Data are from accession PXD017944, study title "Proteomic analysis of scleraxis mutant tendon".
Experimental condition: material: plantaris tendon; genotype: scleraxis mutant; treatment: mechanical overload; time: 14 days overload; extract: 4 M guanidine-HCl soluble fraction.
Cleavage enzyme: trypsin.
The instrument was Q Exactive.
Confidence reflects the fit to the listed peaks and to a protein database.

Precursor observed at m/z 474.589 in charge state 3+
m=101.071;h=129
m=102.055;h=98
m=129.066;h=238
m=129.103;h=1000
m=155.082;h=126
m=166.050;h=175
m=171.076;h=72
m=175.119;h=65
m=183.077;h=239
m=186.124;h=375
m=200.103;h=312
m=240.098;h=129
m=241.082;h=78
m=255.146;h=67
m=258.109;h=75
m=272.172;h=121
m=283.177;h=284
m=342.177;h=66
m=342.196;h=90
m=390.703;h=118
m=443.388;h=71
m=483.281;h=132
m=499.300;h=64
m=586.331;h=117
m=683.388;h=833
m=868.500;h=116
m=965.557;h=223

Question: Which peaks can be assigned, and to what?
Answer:
y1 175.119
y2 272.172
y4 499.300
y5 586.331
y6 683.388
y6 2+ 342.196
y8 868.500
y9 965.557
y9 2+ 483.281
b2 200.103
y2-NH3 255.146
b2-NH3 183.077
int PG 155.082
int GK 186.124
int QE-H2O 240.098
int QE 258.109
int PGK 283.177
imm Q 101.071
imm E 102.055

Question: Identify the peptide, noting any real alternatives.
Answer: AQEQPGKPSVQPR
Probability: 99%

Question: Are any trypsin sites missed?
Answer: No site was missed.

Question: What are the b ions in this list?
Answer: b2.